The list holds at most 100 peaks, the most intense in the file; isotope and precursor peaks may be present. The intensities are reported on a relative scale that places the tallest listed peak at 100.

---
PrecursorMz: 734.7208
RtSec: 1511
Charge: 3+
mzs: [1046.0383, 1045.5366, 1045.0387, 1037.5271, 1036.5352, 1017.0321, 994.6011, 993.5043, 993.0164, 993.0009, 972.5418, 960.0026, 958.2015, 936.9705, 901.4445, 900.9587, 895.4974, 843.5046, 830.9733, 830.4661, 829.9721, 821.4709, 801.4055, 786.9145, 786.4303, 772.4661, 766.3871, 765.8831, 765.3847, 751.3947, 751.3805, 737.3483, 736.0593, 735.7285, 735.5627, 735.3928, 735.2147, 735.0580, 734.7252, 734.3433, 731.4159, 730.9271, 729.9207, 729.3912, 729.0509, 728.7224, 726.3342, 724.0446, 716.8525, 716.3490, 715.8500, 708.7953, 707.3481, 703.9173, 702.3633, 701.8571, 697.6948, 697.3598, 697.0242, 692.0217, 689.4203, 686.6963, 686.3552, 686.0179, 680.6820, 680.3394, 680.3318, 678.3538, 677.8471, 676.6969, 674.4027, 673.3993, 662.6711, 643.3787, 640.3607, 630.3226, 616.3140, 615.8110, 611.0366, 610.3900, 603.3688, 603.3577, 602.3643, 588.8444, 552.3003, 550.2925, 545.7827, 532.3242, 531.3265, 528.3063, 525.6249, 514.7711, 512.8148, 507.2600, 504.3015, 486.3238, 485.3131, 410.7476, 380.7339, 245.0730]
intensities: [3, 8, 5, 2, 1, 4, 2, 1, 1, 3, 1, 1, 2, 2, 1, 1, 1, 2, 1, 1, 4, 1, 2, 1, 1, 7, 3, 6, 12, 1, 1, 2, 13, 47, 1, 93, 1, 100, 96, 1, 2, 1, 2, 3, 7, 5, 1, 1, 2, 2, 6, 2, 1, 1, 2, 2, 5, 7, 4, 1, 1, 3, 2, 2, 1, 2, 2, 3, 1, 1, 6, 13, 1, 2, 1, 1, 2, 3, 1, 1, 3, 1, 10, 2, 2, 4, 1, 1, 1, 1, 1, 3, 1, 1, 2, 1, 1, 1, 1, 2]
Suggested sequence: LGDEETVRKAMEAVAAQGKAK
ID confidence: near certain, 99%
Elemental formula: C92H160N28O32S | Mass error: -3.1 ppm | Matched intensity: 82% | Bonds covered: 12 of 20 | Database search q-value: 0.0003 | From protein: Phosphoglycerate mutase 2 (Pgam2, O70250) | Location: 233-253 | Protein's organism: Mus musculus | Precursor neutral mass: 2201.141 Da
Fragment ions:
531.3265	y5
602.3643	y6
673.3993	y7
772.4661	y8
843.5046	y9
972.5418	y10
552.3003	y11(2+)
729.9207	y14(2+)
829.9721	y16(2+)
1045.0387	y20(2+)
697.0242	y20(3+)
514.7711	b9(2+)
550.2925	b10(2+)
615.8110	b11(2+)
680.3318	b12(2+)
715.8500	b13(2+)
765.3847	b14(2+)
993.0164	b19(2+)
1036.5352	y20-NH3(2+)
726.3342	b7-H2O
728.7224	parent-H2O(3+)
734.7252	parent(3+)
603.3688	y6+i
616.3140	b11(2+)+i
674.4027	y7+i
697.3598	y20(3+)+i
697.6948	y20(3+)+2i
716.3490	b13(2+)+i
716.8525	b13(2+)+2i
729.0509	parent-H2O(3+)+i
729.3912	parent-H2O(3+)+2i
735.0580	parent(3+)+i
735.3928	parent(3+)+2i
735.7285	parent(3+)+3i
765.8831	b14(2+)+i
766.3871	b14(2+)+2i
1045.5366	y20(2+)+i
1046.0383	y20(2+)+2i

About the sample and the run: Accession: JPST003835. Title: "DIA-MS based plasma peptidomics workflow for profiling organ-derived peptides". Sample: Mus musculus. Recorded for this sample: material: muscle; extract: endogenous peptide extract. Protease digestion: not performed. Acquisition was done on timsTOF HT.